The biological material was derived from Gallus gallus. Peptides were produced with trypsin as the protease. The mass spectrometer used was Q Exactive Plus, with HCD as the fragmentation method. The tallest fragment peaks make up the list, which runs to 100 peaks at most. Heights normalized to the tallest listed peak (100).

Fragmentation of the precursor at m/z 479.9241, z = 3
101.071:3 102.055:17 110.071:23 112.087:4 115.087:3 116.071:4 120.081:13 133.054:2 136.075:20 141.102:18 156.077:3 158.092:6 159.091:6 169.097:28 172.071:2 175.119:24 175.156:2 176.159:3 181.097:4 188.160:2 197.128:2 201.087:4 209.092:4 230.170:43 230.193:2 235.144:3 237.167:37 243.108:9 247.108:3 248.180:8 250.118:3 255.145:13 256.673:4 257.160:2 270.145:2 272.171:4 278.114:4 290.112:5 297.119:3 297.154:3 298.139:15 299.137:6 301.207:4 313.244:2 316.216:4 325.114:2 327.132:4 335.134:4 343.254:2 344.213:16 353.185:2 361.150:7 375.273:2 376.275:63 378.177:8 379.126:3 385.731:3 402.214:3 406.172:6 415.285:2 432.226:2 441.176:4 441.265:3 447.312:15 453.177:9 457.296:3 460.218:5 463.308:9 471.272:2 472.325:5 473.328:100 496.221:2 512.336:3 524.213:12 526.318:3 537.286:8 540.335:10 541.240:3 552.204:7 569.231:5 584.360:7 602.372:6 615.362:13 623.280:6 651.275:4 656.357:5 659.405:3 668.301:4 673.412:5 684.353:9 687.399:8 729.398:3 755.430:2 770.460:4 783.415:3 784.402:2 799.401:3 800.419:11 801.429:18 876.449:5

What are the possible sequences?
AGNYYVPAEPK[TMT6plex]
Confidence: 99%

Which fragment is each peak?
101.071 is a2 | 102.055 is immonium E | 136.075 is immonium Y | 230.170 is cleaved tag | 237.167 is y2++ | 243.108 is b3 | 298.139 is PAE internal | 335.134 is GNY internal | 376.275 is y1 | 378.177 is a4 | 385.731 is y5++ | 406.172 is b4 | 441.176 is NYY internal | 473.328 is y2 | 541.240 is a5 | 552.204 is b5-NH3 | 569.231 is b5 | 584.360 is y3-H2O | 602.372 is y3 | 651.275 is b6-NH3 | 668.301 is b6 | 673.412 is y4 | 770.460 is y5

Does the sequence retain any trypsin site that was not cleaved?
Missed sites: 0.

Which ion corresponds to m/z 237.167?
The peak at m/z 237.167 is y2++: the last 2 residues (PK), charge 2+.